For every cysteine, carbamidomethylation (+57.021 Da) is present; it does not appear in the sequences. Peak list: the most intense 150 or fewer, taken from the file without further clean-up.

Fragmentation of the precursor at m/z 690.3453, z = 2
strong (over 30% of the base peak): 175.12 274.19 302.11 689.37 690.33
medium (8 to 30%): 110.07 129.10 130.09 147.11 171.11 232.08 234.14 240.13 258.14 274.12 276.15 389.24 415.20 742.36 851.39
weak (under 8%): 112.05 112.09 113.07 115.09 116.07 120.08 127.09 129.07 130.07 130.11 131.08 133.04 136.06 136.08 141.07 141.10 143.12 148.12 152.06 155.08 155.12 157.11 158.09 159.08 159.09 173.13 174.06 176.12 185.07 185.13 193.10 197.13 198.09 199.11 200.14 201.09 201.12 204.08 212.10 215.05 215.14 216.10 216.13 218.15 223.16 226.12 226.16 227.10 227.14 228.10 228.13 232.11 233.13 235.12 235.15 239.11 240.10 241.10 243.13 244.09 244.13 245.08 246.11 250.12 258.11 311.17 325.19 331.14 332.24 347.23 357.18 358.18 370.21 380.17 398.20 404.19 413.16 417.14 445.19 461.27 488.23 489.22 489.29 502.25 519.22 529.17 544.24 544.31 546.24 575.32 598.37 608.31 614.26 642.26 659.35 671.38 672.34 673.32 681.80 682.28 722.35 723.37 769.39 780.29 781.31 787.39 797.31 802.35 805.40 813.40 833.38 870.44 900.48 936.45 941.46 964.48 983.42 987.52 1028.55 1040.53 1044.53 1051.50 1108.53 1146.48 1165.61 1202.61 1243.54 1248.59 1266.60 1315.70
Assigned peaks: y1 = 147.11, y1-H2O = 129.10, y2 = 234.14, b2 = 171.11, y7 = 851.39, y1-NH3 = 130.09, y7-CH4SO = 787.39, y6 = 722.35, b4-H2O = 311.17, y8 = 964.48, y8-CH4SO = 900.48, y10-CH4SO = 1044.53, y7-H2O = 833.38, b5-H2O = 398.20, y10 = 1108.53, y4 = 461.27, a2 = 143.12, y3 = 347.23, y2-H2O = 216.13, y12-CH4SO = 1202.61, y5 = 608.31, y12-H2O = 1248.59, y12 = 1266.60, y1 isotope = 148.12, y5-CH4SO = 544.31, y1-H2O isotope = 130.11, y2 isotope = 235.15
Best hit: IGTGSLENM(+15.99)NLSK (high, 99%)
PTMs: oxidation on M9 | Formula: C56H98N16O22S | Precursor mass error: -0.1 ppm | Source protein: DNA 3'-5' helicase (LOC118272747, A0A9R0D9E0) | Protein's organism: Spodoptera frugiperda | Precursor neutral mass: 1378.676 Da | Order taken from the database: G4-S5

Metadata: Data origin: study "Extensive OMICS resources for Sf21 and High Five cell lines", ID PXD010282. The study covers Spodoptera frugiperda and Trichoplusia ni. Conditions of this sample: strain: Sf21; material: cells; extract: tryptic peptides, high pH reversed-phase prefractionated; method: MaxQuant Andromeda peak list, HCD FTMS. Enzyme: trypsin. Processing: isotope clusters collapsed and converted to charge 1; other peaks left as measured.